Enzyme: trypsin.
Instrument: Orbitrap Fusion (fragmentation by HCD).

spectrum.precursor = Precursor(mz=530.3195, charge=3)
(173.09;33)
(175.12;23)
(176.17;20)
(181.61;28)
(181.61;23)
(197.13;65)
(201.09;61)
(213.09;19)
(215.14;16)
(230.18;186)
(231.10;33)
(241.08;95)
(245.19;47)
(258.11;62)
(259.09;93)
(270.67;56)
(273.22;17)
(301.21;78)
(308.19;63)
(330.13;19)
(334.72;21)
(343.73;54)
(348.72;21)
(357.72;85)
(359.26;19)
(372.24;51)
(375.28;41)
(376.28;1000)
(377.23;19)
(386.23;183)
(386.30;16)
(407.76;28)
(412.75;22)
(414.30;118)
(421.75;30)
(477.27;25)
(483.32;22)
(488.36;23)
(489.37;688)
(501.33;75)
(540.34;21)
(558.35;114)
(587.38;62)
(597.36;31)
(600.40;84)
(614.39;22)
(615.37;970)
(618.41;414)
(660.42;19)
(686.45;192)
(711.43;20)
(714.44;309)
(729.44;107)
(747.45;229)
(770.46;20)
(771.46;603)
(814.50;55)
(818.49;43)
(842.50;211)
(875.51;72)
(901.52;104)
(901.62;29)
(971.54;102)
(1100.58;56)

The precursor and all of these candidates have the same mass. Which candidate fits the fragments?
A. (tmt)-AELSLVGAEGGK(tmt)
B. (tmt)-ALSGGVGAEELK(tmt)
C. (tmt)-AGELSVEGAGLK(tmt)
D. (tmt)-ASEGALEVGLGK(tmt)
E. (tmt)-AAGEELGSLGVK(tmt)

The answer is B. Matched b and y ions per candidate: 2 for A, 17 for B, 5 for C, 2 for D and 2 for E.

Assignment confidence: 99%
Ions assigned: 376.28 -> y(1), 489.37 -> y(2), 245.19 -> y(2)^2+, 618.41 -> y(3), 747.45 -> y(4), 818.49 -> y(5), 875.51 -> y(6), 301.21 -> b(1), 414.30 -> b(2), 501.33 -> b(3), 558.35 -> b(4), 615.37 -> b(5), 714.44 -> b(6), 771.46 -> b(7), 842.50 -> b(8), 971.54 -> b(9), 1100.58 -> b(10), 359.26 -> y(1)-NH3, 600.40 -> y(3)-H2O, 729.44 -> y(4)-H2O, 483.32 -> b(3)-H2O, 540.34 -> b(4)-H2O, 597.36 -> b(5)-H2O, 273.22 -> a(1), 386.30 -> a(2), 587.38 -> a(5), 686.45 -> a(6), 814.50 -> a(8), 173.09 -> int(AE-CO), 201.09 -> int(AE)